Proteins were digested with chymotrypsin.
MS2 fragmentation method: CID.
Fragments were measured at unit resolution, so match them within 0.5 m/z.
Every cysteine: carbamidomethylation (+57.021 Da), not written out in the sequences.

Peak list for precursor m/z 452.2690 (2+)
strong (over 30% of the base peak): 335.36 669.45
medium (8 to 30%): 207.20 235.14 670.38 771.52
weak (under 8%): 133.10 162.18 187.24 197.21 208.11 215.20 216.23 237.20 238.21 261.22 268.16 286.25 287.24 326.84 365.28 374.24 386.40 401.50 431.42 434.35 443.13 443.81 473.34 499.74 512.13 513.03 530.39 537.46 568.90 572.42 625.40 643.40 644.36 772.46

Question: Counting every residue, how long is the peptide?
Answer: It has 8 residues.

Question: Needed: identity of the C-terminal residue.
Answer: Asparagine, written N.

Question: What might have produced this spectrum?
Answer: SFPVVIKN 0.99

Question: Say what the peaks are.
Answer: 133.10: y1, 261.22: y2, 374.24: y3, 473.34: y4, 237.20: y4(2+), 669.45: y6, 335.36: y6(2+), 235.14: b2, 530.39: b5, 643.40: b6, 771.52: b7, 207.20: a2, 644.36: b6 isotope, 670.38: y6 isotope, 772.46: b7 isotope

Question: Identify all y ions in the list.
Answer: y1, y2, y3, y4 and y6.

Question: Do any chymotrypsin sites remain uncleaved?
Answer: None were missed.

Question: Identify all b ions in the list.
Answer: b2, b5, b6 and b7.